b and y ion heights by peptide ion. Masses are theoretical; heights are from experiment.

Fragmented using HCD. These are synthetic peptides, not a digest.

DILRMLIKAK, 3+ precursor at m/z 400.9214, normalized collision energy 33
147.1128 42 y1
218.1499 32 y2
229.1183 8 b2
249.6554 6 b4^2
315.1756 2 b5^2
346.2449 14 y3
430.2809 12 y7^2
459.3289 14 y4
486.8230 100 y8^2
498.3035 17 b4
543.3650 5 y9^2
572.4130 8 y5
629.3439 10 b5
742.4280 5 b6

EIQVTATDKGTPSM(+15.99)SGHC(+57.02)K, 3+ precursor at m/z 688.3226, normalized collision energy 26
147.1128 4 y1
243.1339 10 b2
307.1435 2 y2
371.1925 26 b3
460.1917 22 y8^2
470.2609 7 b4
501.2238 2 y4
571.3086 4 b5
588.2559 3 y5
603.2737 2 y11^2
660.7872 4 y12^2
711.3110 20 y13^2
746.8296 35 y14^2
797.3534 100 y15^2
846.8876 63 y16^2
878.9122 3 b17^2
910.9169 38 y17^2
919.3760 13 y8
1077.4452 3 y10
1144.5845 3 b11

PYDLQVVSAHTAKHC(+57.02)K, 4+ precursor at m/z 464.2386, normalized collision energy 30
147.1128 31 y1
261.1234 8 b2
307.1435 18 y2
347.1749 5 y9^3
376.1503 42 b3
380.1977 3 y10^3
441.2242 21 y7^2
444.2024 11 y3
476.7427 10 y8^2
489.2344 29 b4
520.2587 100 y9^2
569.7929 71 y10^2
572.2973 7 y4
617.2930 39 b5
619.3271 30 y11^2
643.3344 8 y5
716.3614 14 b6
744.3821 14 y6
797.4119 5 y14^2
881.4410 4 y7
1039.5101 3 y9

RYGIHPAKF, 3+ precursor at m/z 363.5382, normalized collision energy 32
166.0863 21 y1
183.1128 1 y3^2
231.6392 15 y4^2
294.1812 27 y2
300.1686 11 y5^2
314.1717 24 b5^2
320.1717 3 b2
362.6981 8 b6^2
365.2183 12 y3
377.1932 33 b3
398.2166 9 b7^2
490.2773 100 b4
599.3300 28 y5
627.3362 55 b5
795.4260 2 b7

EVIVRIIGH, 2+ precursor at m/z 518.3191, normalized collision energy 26
156.0768 76 y1
213.0982 80 y2
229.1183 48 b2
326.1823 16 y3
342.2024 16 b3
347.7216 4 y6^2
404.2636 47 y7^2
439.2664 5 y4
453.7978 22 y8^2
595.3674 21 y5
597.3719 7 b5
694.4359 55 y6
710.4559 14 b6
807.5200 100 y7
823.5400 61 b7
880.5615 81 b8
906.5883 4 y8

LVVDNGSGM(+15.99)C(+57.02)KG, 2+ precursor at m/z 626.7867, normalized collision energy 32
204.1343 5 y2
213.1598 100 b2
312.2282 6 b3
364.1649 16 y3
413.6628 2 y8^2
427.2551 4 b4
511.2003 6 y4
520.7104 5 y10^2
541.2980 1 b5
568.2218 19 y5
655.2538 16 y6
712.2753 36 y7
826.3182 38 y8
941.3452 71 y9
1040.4136 80 y10
1139.4819 5 y11

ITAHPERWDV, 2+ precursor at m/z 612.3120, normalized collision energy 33
215.1390 6 b2
286.1761 14 b3
401.1981 6 y6^2
423.2350 7 b4
469.7276 22 y7^2
505.2462 5 y8^2
553.7725 5 b9^2
555.7700 8 y9^2
575.2936 5 y4
704.3362 3 y5
801.3890 100 y6
938.4479 10 y7
1009.4850 13 y8
1110.5327 7 y9

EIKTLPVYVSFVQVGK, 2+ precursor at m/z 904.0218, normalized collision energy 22
303.2027 3 y3
371.2289 8 b3
431.2613 3 y4
472.2766 11 b4
530.3297 2 y5
585.3607 53 b5
764.4301 6 y7
781.4818 2 b7
782.9585 23 y14^2
839.5005 21 y15^2
863.4985 3 y8
1043.6135 4 b9
1222.6830 100 y11
1335.7671 10 y12
1436.8148 10 y13

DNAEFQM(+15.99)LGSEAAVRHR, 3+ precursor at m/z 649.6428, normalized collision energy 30
175.1190 17 y1
230.0771 74 b2
301.1143 30 b3
312.1779 4 y2
319.6959 1 y5^2
355.2144 4 y6^2
419.7357 1 y7^2
430.1569 11 b4
463.2518 3 y8^2
491.7625 36 y9^2
548.3045 31 y10^2
577.2253 2 b5
621.8222 44 y11^2
685.8515 58 y12^2
709.4216 2 y6
759.3857 100 y13^2
823.9070 59 y14^2
859.4256 42 y15^2
982.5177 1 y9

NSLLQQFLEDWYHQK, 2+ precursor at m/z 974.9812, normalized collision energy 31
147.1128 3 y1
202.0822 26 b2
275.1714 18 y2
315.1663 100 b3
412.2303 41 y3
428.2504 29 b4
556.3090 8 b5
575.2936 19 y4
684.3675 10 b6
761.3597 37 y11^2
761.3729 37 y5
817.9017 18 y12^2
831.4359 9 b7
874.4437 11 y13^2
876.3999 29 y6
917.9598 3 y14^2
1005.4424 36 y7
1118.5265 51 y8
1265.5950 55 y9
1393.6536 33 y10
1521.7122 27 y11
1634.7961 15 y12

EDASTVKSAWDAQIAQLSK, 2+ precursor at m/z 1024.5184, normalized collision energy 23
234.1448 19 y2
316.1139 7 b3
347.2289 24 y3
475.2875 16 y4
546.3246 32 y5
603.2620 27 b6
659.4086 11 y6
695.3177 9 b13^2
723.3910 21 y13^2
731.3570 7 b7
751.8597 9 b14^2
772.9252 9 y14^2
787.3783 7 b15^2
818.3890 20 b8
851.4076 13 b16^2
858.5043 42 y8
866.9650 12 y16^2
889.4261 22 b9
902.4836 100 y17^2
907.9496 19 b17^2
951.4656 12 b18^2
959.9971 9 y18^2
973.5313 24 y9
1075.5055 10 b10
1159.6106 34 y10
1190.5323 38 b11
1230.6477 24 y11
1261.5696 5 b12
1317.6797 73 y12
1389.6281 12 b13
1445.7747 37 y13
1502.7122 15 b14
1544.8431 9 y14
1573.7493 12 b15
1701.8079 13 b16
1814.8920 8 b17